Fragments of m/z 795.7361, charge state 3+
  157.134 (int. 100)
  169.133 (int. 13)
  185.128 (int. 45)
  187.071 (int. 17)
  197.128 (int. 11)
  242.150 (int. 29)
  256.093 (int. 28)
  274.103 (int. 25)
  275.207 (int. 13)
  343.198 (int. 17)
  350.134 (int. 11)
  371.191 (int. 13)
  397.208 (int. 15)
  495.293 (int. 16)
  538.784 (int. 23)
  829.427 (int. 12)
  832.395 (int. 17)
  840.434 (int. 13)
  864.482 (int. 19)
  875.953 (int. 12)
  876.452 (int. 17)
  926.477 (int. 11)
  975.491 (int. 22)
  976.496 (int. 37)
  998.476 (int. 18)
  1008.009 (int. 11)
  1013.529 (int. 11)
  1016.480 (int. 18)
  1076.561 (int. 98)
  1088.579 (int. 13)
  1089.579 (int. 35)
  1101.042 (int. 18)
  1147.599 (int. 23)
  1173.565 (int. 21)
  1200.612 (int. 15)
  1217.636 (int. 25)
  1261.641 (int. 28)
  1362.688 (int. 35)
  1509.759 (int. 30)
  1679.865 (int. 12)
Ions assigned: 157.13 (a2), 185.13 (b2), 187.07 (int GE), 242.15 (b3), 275.21 (y2), 343.20 (a4), 350.13 (int GEY), 371.19 (b4), 538.78 (y9++), 840.43 (y15++), 864.48 (y7), 875.95 (y16++), 876.45 (b9), 926.48 (y17++), 1008.01 (y18++), 1076.56 (y9), 1101.04 (y20++), 1147.60 (y10), 1261.64 (y11), 1362.69 (y12), 1509.76 (y13), 1679.87 (y15)
Candidate sequences:
#1 ALGEYTAGLFTNAPDFAEEIKK (0.99)
Formula: C109H165N25O35
Bonds covered: 13 of 21
Measured neutral mass: 2384.186 Da
Cleavage: one end was not made by the enzyme
Residues the ladder does not order: A1-L2, G8-L9, P14-D15, F16-I20

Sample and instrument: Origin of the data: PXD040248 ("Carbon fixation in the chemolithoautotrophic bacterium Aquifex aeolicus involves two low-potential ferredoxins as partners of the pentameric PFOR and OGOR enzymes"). Sample: Aquifex aeolicus. Experimental condition: strain: VF5; material: cells; medium: SME mineral medium with thiosulfate under H2/CO2; time: late exponential phase; extract: total protein extract (5% SDS), S-Trap digestion. Proteolysis: trypsin. MS2 spectra: HCD, acquired on Q Exactive.